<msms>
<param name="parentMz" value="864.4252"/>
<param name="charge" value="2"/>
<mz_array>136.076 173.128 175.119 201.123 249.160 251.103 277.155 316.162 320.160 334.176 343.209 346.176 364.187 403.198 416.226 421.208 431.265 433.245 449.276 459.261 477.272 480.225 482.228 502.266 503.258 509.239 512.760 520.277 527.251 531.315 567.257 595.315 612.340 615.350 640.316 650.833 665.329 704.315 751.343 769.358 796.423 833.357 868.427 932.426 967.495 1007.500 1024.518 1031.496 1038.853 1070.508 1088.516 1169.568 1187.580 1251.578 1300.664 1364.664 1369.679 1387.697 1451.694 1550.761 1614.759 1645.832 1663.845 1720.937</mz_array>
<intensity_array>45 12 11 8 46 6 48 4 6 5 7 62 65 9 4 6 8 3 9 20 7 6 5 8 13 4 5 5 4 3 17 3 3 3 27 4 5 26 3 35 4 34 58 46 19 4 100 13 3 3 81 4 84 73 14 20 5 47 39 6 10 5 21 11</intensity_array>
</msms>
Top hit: LYSLYGVVEHSGTM[Oxidation]R
Estimated probability: 99%
Modified residues: oxidation on M14
Molecular formula: C76H118N20O24S
Calculated mass: 1726.8349 Da
Bonds covered: 12 of 14
Source protein: Ubiquitin carboxyl-terminal hydrolase 16 (USP16, Q9Y5T5)
Position in protein: 741-755
Neutral mass: 1726.836 Da
Peptide ends: one end was not made by the enzyme
Order not fixed by the main ion series: G12-M14
Matched peaks:
1024.518 → y10-CH4SO
1187.580 → y11-CH4SO
1088.516 → y10
1251.578 → y11
364.187 → b3
346.176 → b3-H2O
868.427 → y8-CH4SO
277.155 → b2
1387.697 → y13-CH4SO
249.160 → a2
932.426 → y8
136.076 → Imm-Y
1451.694 → y13
769.358 → y7-CH4SO
833.357 → y7
640.316 → y6-CH4SO
704.315 → y6
459.261 → b4-H2O
1364.664 → y12
967.495 → y9-CH4SO
567.257 → y5
1300.664 → y12-CH4SO
503.258 → y5-CH4SO
1031.496 → y9
173.128 → internal-SL-CO
175.119 → y1
1614.759 → y14
449.276 → a4
201.123 → internal-SL
477.272 → b4
1550.761 → y14-CH4SO
421.208 → internal-SLYG
320.160 → internal-YGV
251.103 → internal-YS
480.225 → y4
334.176 → internal-LYG
416.226 → y4-CH4SO
527.251 → internal-YSLY
796.423 → b7
1070.508 → y10-H2O
433.245 → internal-LYGV

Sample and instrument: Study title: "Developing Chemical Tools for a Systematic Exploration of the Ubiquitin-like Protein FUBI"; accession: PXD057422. Material from Homo sapiens was analysed. Sample details: strain: HEK293T; material: cell lysate pulldown; extract: neutravidin affinity pulldown. The protein sample was treated with trypsin for digestion. Instrument = Orbitrap Exploris 480. The peak lists were processed by MaxQuant, which moves fragments of known charge to their 1+ m/z.